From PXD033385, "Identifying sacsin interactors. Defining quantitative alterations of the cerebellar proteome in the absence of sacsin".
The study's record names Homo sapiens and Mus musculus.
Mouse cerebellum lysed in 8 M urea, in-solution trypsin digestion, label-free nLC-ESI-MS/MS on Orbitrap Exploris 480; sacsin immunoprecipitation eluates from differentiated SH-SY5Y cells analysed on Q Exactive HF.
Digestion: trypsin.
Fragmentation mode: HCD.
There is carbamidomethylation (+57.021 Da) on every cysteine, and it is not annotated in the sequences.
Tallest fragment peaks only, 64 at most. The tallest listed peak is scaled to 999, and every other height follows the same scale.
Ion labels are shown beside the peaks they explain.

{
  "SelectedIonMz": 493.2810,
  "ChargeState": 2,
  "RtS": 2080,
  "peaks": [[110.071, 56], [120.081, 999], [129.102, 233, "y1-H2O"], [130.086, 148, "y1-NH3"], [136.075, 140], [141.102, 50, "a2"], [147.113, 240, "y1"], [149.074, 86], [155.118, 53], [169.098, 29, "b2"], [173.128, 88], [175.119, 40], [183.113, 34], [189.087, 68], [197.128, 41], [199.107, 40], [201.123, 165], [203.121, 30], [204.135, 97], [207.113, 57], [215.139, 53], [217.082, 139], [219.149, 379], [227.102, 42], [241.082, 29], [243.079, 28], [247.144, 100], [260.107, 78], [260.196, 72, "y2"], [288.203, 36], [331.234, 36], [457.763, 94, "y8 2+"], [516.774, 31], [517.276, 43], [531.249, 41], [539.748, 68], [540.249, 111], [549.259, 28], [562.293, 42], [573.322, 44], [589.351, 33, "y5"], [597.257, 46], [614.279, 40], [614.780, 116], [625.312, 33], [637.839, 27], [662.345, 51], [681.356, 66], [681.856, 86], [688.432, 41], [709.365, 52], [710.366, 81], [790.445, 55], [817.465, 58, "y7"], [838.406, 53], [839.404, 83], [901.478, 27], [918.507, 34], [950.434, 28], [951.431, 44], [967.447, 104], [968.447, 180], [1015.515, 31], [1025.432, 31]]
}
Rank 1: APEVIESLK - 90%
Chemical formula: C44H76N10O15 | Mass error: -1.7 ppm | Explained intensity: 17% | Bonds covered: 5 of 8 | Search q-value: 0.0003 | Protein: Paired amphipathic helix protein Sin3b (Sin3b, Q62141) | Taxon: Mus musculus | Precursor neutral mass: 984.547 Da | Order not fixed by the main ion series: E3-V4, I5-S7